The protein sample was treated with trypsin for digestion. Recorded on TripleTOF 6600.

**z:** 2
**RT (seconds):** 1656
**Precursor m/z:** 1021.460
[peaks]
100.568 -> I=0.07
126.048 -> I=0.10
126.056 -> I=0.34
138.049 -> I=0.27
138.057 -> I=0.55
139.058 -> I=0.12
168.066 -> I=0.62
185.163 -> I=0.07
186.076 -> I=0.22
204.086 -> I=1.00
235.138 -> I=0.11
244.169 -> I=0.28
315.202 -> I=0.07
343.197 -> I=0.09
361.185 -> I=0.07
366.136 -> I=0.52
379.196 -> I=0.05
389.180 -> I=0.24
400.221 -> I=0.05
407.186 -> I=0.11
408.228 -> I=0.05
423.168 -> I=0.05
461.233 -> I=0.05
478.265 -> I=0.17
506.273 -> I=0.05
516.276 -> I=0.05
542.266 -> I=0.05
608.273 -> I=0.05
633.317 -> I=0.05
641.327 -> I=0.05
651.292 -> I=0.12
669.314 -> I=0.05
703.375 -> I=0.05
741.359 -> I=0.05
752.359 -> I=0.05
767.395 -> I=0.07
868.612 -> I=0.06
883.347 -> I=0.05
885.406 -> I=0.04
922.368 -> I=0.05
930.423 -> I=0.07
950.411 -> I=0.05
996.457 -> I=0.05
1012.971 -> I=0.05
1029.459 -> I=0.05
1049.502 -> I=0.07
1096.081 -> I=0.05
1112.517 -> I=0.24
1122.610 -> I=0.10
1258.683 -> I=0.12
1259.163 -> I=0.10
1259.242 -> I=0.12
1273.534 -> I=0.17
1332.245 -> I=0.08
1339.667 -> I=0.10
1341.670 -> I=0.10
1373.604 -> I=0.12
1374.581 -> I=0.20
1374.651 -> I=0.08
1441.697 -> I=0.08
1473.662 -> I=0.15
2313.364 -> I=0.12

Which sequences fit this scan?
VYSGVYTC[+57.0215]VC[+57.0215]DLM[+15.9949]YAPK
Estimated confidence: firm, 99%

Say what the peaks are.
244.169 [y2], 315.202 [y3], 478.265 [y4], 1112.517 [y9], 1373.604 [y11], 407.186 [b4], 506.273 [b5], 669.314 [b6], 930.423 [b8], 1029.459 [b9], 461.233 [y4-17], 608.273 [y5-17], 389.180 [b4-18], 651.292 [b6-18], 752.359 [b7-18], 235.138 [a2], 379.196 [a4], 641.327 [a6], 1012.971 [prec-17^2]

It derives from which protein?
EGF-like domain-containing protein (T265_07340, A0A075ABT6), residues 66 to 82; it is shared, with other genes numbering 1.

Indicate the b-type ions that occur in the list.
b4, b5, b6, b8 and b9.

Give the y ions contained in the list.
y2, y3, y4, y9 and y11.